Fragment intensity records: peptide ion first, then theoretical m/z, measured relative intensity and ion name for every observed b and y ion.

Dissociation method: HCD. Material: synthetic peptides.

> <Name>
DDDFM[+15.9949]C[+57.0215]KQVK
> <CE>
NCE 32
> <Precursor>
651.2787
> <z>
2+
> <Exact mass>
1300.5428
  147.113 75 (y1)
  231.061 47 (b2)
  246.181 37 (y2)
  331.686 1 (y5²⁺)
  346.088 100 (b3)
  374.240 22 (y3)
  405.204 11 (y6²⁺)
  464.662 2 (b7²⁺)
  478.738 57 (y7²⁺)
  493.157 17 (b4)
  502.335 17 (y4)
  528.692 4 (b8²⁺)
  536.252 62 (y8²⁺)
  578.226 1 (b9²⁺)
  593.765 32 (y9²⁺)
  640.192 12 (b5)
  662.365 49 (y5)
  800.223 5 (b6)
  809.401 29 (y6)
  928.318 7 (b7)
  956.469 10 (y7)
  1056.376 17 (b8)
  1071.496 6 (y8)
  1155.445 10 (b9)
$$$$

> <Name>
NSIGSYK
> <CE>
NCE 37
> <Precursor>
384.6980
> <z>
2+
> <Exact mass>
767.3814
  147.113 97 (y1)
  202.082 17 (b2)
  310.176 57 (y2)
  315.166 2 (b3)
  397.208 23 (y3)
  454.230 100 (y4)
  567.314 12 (y5)
  654.346 6 (y6)
$$$$

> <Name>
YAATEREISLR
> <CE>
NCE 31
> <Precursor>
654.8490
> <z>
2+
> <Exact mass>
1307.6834
  175.119 100 (y1)
  235.108 63 (b2)
  288.203 8 (y2)
  306.145 17 (b3)
  375.235 17 (y3)
  387.235 63 (y6²⁺)
  407.193 4 (b4)
  451.756 4 (y7²⁺)
  488.319 39 (y4)
  511.251 5 (b9²⁺)
  537.799 13 (y9²⁺)
  573.317 11 (y10²⁺)
  617.362 22 (y5)
  692.336 10 (b6)
  773.463 3 (y6)
  821.379 19 (b7)
  934.463 12 (b8)
  1021.495 13 (b9)
  1134.579 29 (b10)
$$$$

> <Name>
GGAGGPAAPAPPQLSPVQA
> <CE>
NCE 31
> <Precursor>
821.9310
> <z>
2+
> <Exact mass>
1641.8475
  218.114 55 (y2)
  243.109 5 (b4)
  300.130 4 (b5)
  317.182 8 (y3)
  414.235 66 (y4)
  468.220 18 (b7)
  501.267 17 (y5)
  539.257 43 (b8)
  636.310 12 (b9)
  707.347 32 (b10)
  804.400 13 (b11)
  839.462 7 (y8)
  936.515 100 (y9)
  1029.511 10 (b13)
  1104.605 27 (y11)
  1142.595 19 (b14)
  1175.642 5 (y12)
  1229.627 31 (b15)
  1425.749 10 (b17)
$$$$

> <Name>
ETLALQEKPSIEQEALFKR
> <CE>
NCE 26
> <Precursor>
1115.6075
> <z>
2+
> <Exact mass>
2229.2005
  175.119 20 (y1)
  303.214 6 (y2)
  415.219 11 (b4)
  528.303 8 (b5)
  785.404 15 (b7)
  851.960 7 (y14²⁺)
  908.502 11 (y15²⁺)
  913.499 13 (b8)
  1020.547 7 (y8)
  1317.716 100 (y11)
  1445.811 21 (y12)
  1574.854 15 (y13)
  1702.912 13 (y14)
$$$$

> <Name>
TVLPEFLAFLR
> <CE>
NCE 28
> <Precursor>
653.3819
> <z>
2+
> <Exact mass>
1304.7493
  175.119 2 (y1)
  201.123 56 (b2)
  288.203 1 (y2)
  314.207 11 (b3)
  411.260 1 (b4)
  435.271 4 (y3)
  496.782 65 (y8²⁺)
  506.309 9 (y4)
  553.324 30 (y9²⁺)
  619.393 8 (y5)
  766.461 20 (y6)
  895.504 13 (y7)
  992.556 100 (y8)
  1105.641 19 (y9)
$$$$

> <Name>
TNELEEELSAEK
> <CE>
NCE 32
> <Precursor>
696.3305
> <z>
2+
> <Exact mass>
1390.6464
  147.113 11 (y1)
  216.098 100 (b2)
  276.155 11 (y2)
  345.140 79 (b3)
  347.193 21 (y3)
  434.225 50 (y4)
  458.225 9 (b4)
  547.309 28 (y5)
  587.267 3 (b5)
  676.351 26 (y6)
  716.310 1 (b6)
  805.394 52 (y7)
  845.352 1 (b7)
  934.436 92 (y8)
  958.436 1 (b8)
  1047.520 54 (y9)
  1176.563 33 (y10)
  1290.606 2 (y11)
$$$$

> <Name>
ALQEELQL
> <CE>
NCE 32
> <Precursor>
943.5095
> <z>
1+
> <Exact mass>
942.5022
  132.102 1 (y1)
  185.128 36 (b2)
  260.160 22 (y2)
  313.187 73 (b3)
  373.245 9 (y3)
  442.230 70 (b4)
  502.287 2 (y4)
  571.272 100 (b5)
  631.330 1 (y5)
  684.356 34 (b6)
  759.388 1 (y6)
  812.415 6 (b7)
$$$$

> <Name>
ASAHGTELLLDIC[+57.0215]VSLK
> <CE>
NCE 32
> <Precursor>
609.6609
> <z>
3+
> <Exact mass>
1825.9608
  147.113 38 (y1)
  260.197 8 (y2)
  347.229 18 (y3)
  367.172 5 (b4)
  384.188 5 (b8²⁺)
  440.730 5 (b9²⁺)
  446.297 5 (y4)
  606.328 41 (y5)
  654.284 36 (b7)
  719.412 44 (y6)
  767.368 100 (b8)
  834.439 95 (y7)
  880.452 54 (b9)
  947.523 48 (y8)
  1108.563 8 (b11)
$$$$

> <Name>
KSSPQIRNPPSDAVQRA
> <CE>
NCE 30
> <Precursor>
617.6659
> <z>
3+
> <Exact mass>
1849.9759
  216.134 6 (b2)
  246.156 1 (y2)
  303.166 5 (b3)
  374.215 1 (y3)
  399.235 2 (b7²⁺)
  422.220 1 (y8²⁺)
  456.257 9 (b8²⁺)
  470.746 14 (y9²⁺)
  473.283 2 (y4)
  504.783 4 (b9²⁺)
  527.767 1 (y10²⁺)
  528.278 1 (b5)
  544.320 14 (y5)
  553.309 1 (b10²⁺)
  596.825 1 (b11²⁺)
  605.818 6 (y11²⁺)
  641.362 1 (b6)
  654.339 9 (b12²⁺)
  659.347 2 (y6)
  662.360 4 (y12²⁺)
  689.857 1 (b13²⁺)
  726.389 3 (y13²⁺)
  739.392 3 (b14²⁺)
  746.379 4 (y7)
  774.916 48 (y14²⁺)
  797.463 1 (b7)
  818.432 49 (y15²⁺)
  843.432 7 (y8)
  861.948 100 (y16²⁺)
  911.506 3 (b8)
  940.485 7 (y9)
  1054.528 2 (y10)
$$$$

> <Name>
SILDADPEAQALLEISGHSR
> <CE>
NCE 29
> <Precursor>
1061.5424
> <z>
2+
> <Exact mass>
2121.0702
  175.119 5 (y1)
  201.123 46 (b2)
  262.151 10 (y2)
  314.207 15 (b3)
  399.210 4 (y3)
  429.234 18 (b4)
  456.231 15 (y4)
  500.271 9 (b5)
  543.263 36 (y5)
  615.298 22 (b6)
  641.349 3 (y12²⁺)
  656.347 34 (y6)
  754.397 73 (y14²⁺)
  785.390 39 (y7)
  811.910 9 (y15²⁺)
  847.429 9 (y16²⁺)
  898.474 36 (y8)
  912.431 10 (b9)
  961.484 23 (y18²⁺)
  1011.558 25 (y9)
  1040.490 4 (b10)
  1082.595 33 (y10)
  1111.527 4 (b11)
  1210.654 27 (y11)
  1281.691 18 (y12)
  1410.734 9 (y13)
  1507.786 100 (y14)
  1622.813 17 (y15)
  1808.877 4 (y17)
$$$$

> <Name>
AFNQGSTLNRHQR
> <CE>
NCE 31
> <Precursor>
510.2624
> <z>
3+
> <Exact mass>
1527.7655
  175.119 3 (y1)
  219.113 8 (b2)
  303.178 1 (y2)
  333.156 2 (b3)
  355.694 1 (y5²⁺)
  440.236 1 (y3)
  462.760 3 (y7²⁺)
  506.276 6 (y8²⁺)
  534.786 47 (y9²⁺)
  598.816 31 (y10²⁺)
  655.837 100 (y11²⁺)
  729.371 6 (y12²⁺)
$$$$